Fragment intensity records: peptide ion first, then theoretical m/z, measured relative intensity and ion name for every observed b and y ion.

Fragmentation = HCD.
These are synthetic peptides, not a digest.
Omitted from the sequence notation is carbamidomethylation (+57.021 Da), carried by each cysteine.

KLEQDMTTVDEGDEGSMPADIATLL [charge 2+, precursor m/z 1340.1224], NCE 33
• 1046.519 (Intensität 1000) b9
• 813.472 (Intensität 880) y8
• 846.403 (Intensität 560) b7
• 745.355 (Intensität 469) b6
• 614.314 (Intensität 432) b5
• 1161.546 (Intensität 426) b10
• 947.450 (Intensität 410) b8
• 245.186 (Intensität 371) y2
• 1290.588 (Intensität 258) b11
• 499.287 (Intensität 172) b4
• 346.234 (Intensität 153) y3
• 371.229 (Intensität 151) b3
• 868.370 (Intensität 131) b16++
• 242.186 (Intensität 124) b2
• 1462.637 (Intensität 113) b13
• 417.271 (Intensität 108) y4
• 796.343 (Intensität 83) b14++
• 1075.449 (Intensität 68) b20++
• 944.512 (Intensität 67) y9
• 1347.610 (Intensität 64) b12
• 530.355 (Intensität 58) y5

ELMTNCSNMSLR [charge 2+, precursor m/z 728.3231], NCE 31
• 1082.472 (Intensität 1000) y9
• 981.424 (Intensität 765) y8
• 867.381 (Intensität 639) y7
• 1213.512 (Intensität 500) y10
• 175.119 (Intensität 492) y1
• 707.350 (Intensität 444) y6
• 243.134 (Intensität 412) b2
• 375.235 (Intensität 263) y3
• 620.318 (Intensität 232) y5
• 506.276 (Intensität 196) y4

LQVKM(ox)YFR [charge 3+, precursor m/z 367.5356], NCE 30
• 485.251 (Intensität 1000) y3
• 632.286 (Intensität 494) y4
• 380.694 (Intensität 335) y5++
• 175.119 (Intensität 334) y1
• 322.187 (Intensität 251) y2
• 760.381 (Intensität 185) y5
• 242.150 (Intensität 149) b2
• 430.228 (Intensität 143) y6++
• 494.258 (Intensität 23) y7++
• 341.218 (Intensität 12) b3
• 859.449 (Intensität 12) y6

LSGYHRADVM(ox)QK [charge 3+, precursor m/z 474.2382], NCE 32
• 654.312 (Intensität 1000) y11++
• 610.796 (Intensität 422) y10++
• 500.753 (Intensität 141) y8++
• 258.145 (Intensität 94) b3
• 201.123 (Intensität 93) b2
• 521.275 (Intensität 84) y4
• 582.285 (Intensität 78) y9++
• 147.113 (Intensität 76) y1
• 275.171 (Intensität 58) y2
• 422.207 (Intensität 42) y3
• 432.224 (Intensität 23) y7++
• 573.772 (Intensität 22) b10++
• 707.339 (Intensität 20) y6
• 863.440 (Intensität 19) y7
• 450.720 (Intensität 19) b8++
• 558.267 (Intensität 16) b5
• 1000.499 (Intensität 13) y8
• 393.206 (Intensität 13) b7++
• 636.302 (Intensität 9) y5
• 500.254 (Intensität 9) b9++

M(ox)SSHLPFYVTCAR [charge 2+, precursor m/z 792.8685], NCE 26
• 1013.487 (Intensität 1000) y8
• 572.250 (Intensität 355) b5
• 459.166 (Intensität 146) b4
• 1126.571 (Intensität 143) y9
• 632.319 (Intensität 71) y10++
• 675.835 (Intensität 49) y11++
• 507.234 (Intensität 44) y4
• 1263.630 (Intensität 38) y10
• 769.366 (Intensität 32) y6
• 235.075 (Intensität 31) b2
• 606.303 (Intensität 27) y5
• 979.434 (Intensität 26) b8
• 916.435 (Intensität 23) y7
• 1078.503 (Intensität 18) b9
• 175.119 (Intensität 18) y1
• 719.351 (Intensität 14) y12++
• 1350.662 (Intensität 13) y11
• 406.187 (Intensität 12) y3
• 1410.618 (Intensität 10) b12
• 816.371 (Intensität 10) b7
• 322.107 (Intensität 7) b3

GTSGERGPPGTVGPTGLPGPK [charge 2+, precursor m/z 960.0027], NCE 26
• 398.240 (Intensität 1000) y4
• 1521.766 (Intensität 468) b17
• 823.467 (Intensität 130) y9
• 1096.538 (Intensität 99) b12
• 244.166 (Intensität 95) y2
• 588.274 (Intensität 72) b6
• 744.420 (Intensität 70) y16++
• 645.295 (Intensität 60) b7
• 568.345 (Intensität 55) y6
• 1153.560 (Intensität 48) b13
• 1331.732 (Intensität 46) y15
• 761.386 (Intensität 40) b17++
• 766.446 (Intensität 37) y8
• 1408.682 (Intensität 35) b16
• 704.844 (Intensität 35) b16++
• 1675.840 (Intensität 32) b19
• 1274.710 (Intensität 28) y14
• 511.324 (Intensität 27) y5
• 997.470 (Intensität 27) b11
• 1351.660 (Intensität 26) b15
• 301.187 (Intensität 26) y3
• 880.968 (Intensität 26) y19++
• 922.536 (Intensität 25) y10
• 886.950 (Intensität 22) b20++
• 838.424 (Intensität 19) b19++
• 837.452 (Intensität 18) y18++

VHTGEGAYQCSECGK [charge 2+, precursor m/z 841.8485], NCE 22
• 1446.562 (Intensität 1000) y13
• 237.135 (Intensität 881) b2
• 792.314 (Intensität 507) y14++
• 1345.515 (Intensität 306) y12
• 338.182 (Intensität 253) b3
• 1159.451 (Intensität 247) y10
• 524.246 (Intensität 214) b5
• 723.785 (Intensität 190) y13++
• 815.368 (Intensität 186) b8
• 868.329 (Intensität 152) y7
• 652.305 (Intensität 143) b7
• 740.270 (Intensität 83) y6
• 740.285 (Intensität 83) b13++
• 1031.392 (Intensität 83) y8
• 1319.532 (Intensität 79) b12
• 364.165 (Intensität 78) y3
• 943.427 (Intensität 72) b9
• 1103.458 (Intensität 58) b10
• 1479.563 (Intensität 50) b13
• 204.134 (Intensität 45) y2

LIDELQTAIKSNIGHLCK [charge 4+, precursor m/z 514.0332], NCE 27
• 609.652 (Intensität 1000) y16+++
• 671.369 (Intensität 554) y12++
• 735.398 (Intensität 486) y13++
• 791.940 (Intensität 360) y14++
• 227.175 (Intensität 340) b2
• 243.135 (Intensität 292) y6+++
• 528.296 (Intensität 279) y14+++
• 585.327 (Intensität 246) y10++
• 620.845 (Intensität 176) y11++
• 647.347 (Intensität 165) y17+++
• 727.392 (Intensität 131) y6
• 913.975 (Intensität 126) y16++
• 147.113 (Intensität 91) y1
• 571.310 (Intensität 80) y15+++
• 614.308 (Intensität 72) y5
• 342.202 (Intensität 39) b3
• 471.245 (Intensität 38) b4
• 1056.562 (Intensität 37) y9
• 584.329 (Intensität 35) b5
• 557.286 (Intensität 33) y4
• 490.601 (Intensität 30) y13+++
• 307.143 (Intensität 29) y2